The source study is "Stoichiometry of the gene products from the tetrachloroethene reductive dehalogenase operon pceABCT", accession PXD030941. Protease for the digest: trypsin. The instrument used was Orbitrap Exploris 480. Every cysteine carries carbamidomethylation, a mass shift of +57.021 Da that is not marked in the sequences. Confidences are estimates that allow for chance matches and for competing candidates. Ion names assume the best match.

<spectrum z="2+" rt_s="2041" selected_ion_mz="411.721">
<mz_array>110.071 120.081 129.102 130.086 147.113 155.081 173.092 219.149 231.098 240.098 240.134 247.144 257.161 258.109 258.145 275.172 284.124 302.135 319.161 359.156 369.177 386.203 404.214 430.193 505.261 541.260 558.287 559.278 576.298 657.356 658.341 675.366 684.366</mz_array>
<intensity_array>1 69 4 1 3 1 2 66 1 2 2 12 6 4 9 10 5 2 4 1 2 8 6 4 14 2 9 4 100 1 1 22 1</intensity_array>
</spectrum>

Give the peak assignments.
120.081 [F immonium]; 129.102 [y1-H2O]; 130.086 [y1-NH3]; 147.113 [y1]; 155.081 [internal AT-H2O]; 173.092 [internal AT]; 219.149 [a2]; 231.098 [internal TE]; 240.098 [internal EQ-H2O]; 247.144 [b2]; 257.161 [y2-H2O]; 258.109 [internal EQ]; 258.145 [y2-NH3]; 275.172 [y2]; 284.124 [internal ATE-H2O]; 302.135 [internal ATE]; 359.156 [internal TEQ]; 386.203 [y3-H2O]; 404.214 [y3]; 430.193 [internal ATEQ]; 505.261 [y4]; 558.287 [y5-H2O]; 576.298 [y5]; 657.356 [y6-H2O]; 658.341 [y6-NH3]; 675.366 [y6]

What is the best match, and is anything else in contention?
FVATEQK (very high)

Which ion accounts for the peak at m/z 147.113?
The signal at m/z 147.113 corresponds to y1, namely the last residue (K), charge 1+.

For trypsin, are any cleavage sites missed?
None present.

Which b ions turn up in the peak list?
b2.

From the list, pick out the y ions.
y1, y2, y3, y4, y5 and y6.